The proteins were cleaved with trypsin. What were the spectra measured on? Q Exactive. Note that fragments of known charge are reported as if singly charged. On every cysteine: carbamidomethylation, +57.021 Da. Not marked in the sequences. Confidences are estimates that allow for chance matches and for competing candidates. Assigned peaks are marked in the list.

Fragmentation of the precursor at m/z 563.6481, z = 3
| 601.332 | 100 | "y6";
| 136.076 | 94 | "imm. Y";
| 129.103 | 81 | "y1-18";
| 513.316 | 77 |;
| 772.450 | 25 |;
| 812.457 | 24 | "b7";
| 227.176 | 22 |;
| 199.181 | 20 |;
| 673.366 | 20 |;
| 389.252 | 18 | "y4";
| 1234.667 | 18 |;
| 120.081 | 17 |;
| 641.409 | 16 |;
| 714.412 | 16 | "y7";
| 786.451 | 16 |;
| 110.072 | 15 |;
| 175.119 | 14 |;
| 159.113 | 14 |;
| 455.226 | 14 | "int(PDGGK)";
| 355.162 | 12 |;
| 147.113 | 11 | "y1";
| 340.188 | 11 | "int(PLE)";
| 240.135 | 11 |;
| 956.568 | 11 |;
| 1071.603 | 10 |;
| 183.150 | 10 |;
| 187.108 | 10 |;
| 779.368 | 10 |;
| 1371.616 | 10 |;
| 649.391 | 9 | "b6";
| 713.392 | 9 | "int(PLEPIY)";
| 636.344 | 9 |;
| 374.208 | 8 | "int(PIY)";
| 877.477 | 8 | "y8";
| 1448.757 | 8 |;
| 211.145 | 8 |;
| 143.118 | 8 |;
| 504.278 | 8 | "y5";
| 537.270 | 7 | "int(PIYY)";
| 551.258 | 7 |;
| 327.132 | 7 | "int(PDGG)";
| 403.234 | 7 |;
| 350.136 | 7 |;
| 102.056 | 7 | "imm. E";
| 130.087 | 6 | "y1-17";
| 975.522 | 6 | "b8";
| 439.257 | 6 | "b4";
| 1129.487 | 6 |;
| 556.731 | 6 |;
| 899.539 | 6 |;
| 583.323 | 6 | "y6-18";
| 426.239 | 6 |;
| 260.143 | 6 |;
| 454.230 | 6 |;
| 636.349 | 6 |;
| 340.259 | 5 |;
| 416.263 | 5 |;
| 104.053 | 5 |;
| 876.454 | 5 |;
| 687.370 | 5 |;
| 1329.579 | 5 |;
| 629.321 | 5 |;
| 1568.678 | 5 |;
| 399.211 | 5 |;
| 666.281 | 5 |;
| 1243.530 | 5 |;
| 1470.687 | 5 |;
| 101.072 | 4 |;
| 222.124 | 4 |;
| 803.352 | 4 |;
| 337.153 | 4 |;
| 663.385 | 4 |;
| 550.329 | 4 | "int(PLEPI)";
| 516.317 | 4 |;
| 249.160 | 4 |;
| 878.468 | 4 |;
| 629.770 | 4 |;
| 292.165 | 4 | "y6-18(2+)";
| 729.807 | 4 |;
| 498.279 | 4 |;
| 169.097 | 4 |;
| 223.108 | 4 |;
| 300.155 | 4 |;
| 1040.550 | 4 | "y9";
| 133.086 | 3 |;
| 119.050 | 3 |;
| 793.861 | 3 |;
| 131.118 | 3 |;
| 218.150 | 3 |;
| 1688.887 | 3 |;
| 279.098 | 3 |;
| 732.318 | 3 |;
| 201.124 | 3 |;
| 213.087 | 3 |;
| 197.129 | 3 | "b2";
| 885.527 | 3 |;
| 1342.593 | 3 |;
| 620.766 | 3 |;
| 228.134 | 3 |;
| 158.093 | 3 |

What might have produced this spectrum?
{"VPLEPIYYLPDGGKK": "99%"}

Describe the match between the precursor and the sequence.
Calc. m/z 563.6468, error +2.3 ppm.

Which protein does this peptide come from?
Uncharacterized protein (Tb04.1D20.520, Q57Y08), residues 229 to 243.